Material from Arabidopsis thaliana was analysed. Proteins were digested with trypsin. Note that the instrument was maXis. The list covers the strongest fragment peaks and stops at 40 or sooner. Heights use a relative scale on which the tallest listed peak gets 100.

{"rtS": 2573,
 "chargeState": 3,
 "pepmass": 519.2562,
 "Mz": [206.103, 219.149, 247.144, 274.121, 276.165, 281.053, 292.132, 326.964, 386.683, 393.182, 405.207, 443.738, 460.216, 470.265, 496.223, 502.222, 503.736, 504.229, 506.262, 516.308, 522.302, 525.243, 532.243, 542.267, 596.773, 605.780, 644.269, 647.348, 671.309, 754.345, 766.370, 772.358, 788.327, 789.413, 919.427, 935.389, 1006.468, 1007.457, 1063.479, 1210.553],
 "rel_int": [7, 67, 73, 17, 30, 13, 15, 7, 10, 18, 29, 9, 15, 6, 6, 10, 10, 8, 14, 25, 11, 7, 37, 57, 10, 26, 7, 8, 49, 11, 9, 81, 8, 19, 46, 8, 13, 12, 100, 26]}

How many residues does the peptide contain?
The peptide is 13 residues long.

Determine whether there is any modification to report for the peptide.
No modification to report.

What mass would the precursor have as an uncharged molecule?
It comes to 1554.747 Da, via (m/z − 1.00728) × 3.

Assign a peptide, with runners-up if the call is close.
VFVFGSFTEHETR 99%

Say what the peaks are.
- 276.17: y2
- 405.21: y3
- 542.27: y4
- 671.31: y5
- 772.36: y6
- 386.68: y6²⁺
- 919.43: y7
- 460.22: y7²⁺
- 503.74: y8²⁺
- 1063.48: y9
- 532.24: y9²⁺
- 1210.55: y10
- 605.78: y10²⁺
- 247.14: b2
- 525.24: y4-NH3
- 754.35: y6-H2O
- 596.77: y10-H2O²⁺
- 219.15: a2

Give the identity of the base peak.
The peak at m/z 1063.479 is assigned to y9, which represents the last 9 residues (GSFTEHETR), charge 1+.

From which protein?
Ubiquitin carboxyl-terminal hydrolase 24 (UBP24, Q9FPS3), residues 6 to 18 (other genes whose proteins hold it: 2).